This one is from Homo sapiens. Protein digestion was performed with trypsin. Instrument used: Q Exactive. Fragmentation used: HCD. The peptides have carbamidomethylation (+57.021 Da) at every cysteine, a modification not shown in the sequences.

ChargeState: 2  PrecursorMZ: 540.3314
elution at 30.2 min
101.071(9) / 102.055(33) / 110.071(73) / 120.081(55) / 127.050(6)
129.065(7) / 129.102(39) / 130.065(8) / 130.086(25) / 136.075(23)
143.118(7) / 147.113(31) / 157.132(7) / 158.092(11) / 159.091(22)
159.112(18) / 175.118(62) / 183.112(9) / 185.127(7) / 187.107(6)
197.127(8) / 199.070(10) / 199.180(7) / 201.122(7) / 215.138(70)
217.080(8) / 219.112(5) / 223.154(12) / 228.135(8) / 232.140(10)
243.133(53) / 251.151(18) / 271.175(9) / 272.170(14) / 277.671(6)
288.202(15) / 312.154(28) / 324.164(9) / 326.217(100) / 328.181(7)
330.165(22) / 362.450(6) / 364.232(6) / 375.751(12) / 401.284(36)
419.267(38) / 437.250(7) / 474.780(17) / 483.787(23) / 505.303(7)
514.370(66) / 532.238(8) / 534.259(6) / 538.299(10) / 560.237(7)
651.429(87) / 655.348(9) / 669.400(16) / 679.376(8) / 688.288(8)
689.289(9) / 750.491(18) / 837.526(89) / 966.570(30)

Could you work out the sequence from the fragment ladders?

Precursor m/z 540.3314 at 2+ works out to 1078.648 Da neutral mass.

Series: y; read from: C-terminus; start: water plus a proton (19.018):
y1 175.118: +156.100 = R
y2 288.202: +113.084 = L/I
y3 401.284: +113.082 = L/I
y4 514.370: +113.086 = L/I
y5 651.429: +137.059 = H
y6 750.491: +99.062 = V
y7 837.526: +87.035 = S
y8 966.570: +129.044 = E
Spacing between the final y ion and MH+: 113.09 = L/I

b ions: N-terminus first, starting mass one proton (1.007):
b2 243.133: +242.126 = a mass that would fit E + L/I, or K + N
b3 330.165: +87.032 = S
b? 679.376: +349.211 = an unassigned stretch
Taking water and the last b ion from MH+ leaves 382.27 = an unassigned stretch

Matched peptide: LESVHIILR. Calculated mass: 1078.650 Da. The masses do not tell L from I, so that choice is not read from the ladders.

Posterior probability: 99%
Peak annotations: y1 175.118 | y2 288.202 | y3 401.284 | y4 514.370 | y5 651.429 | y5²⁺ 326.217 | y6 750.491 | y6²⁺ 375.751 | y7 837.526 | y7²⁺ 419.267 | y8 966.570 | y8²⁺ 483.787 | b2 243.133 | b3 330.165 | b6 679.376 | y1-NH3 158.092 | y2-NH3 271.175 | y8-H2O²⁺ 474.780 | b3-H2O 312.154 | a2 215.138 | internal-SV-CO 159.112 | internal-SV 187.107 | internal-ES-H2O 199.070 | internal-ES 217.080 | internal-HI-CO 223.154 | internal-HI 251.151 | internal-SVH 324.164 | internal-HII 364.232 | internal-SVHI 437.250 | E immonium 102.055 | H immonium 110.071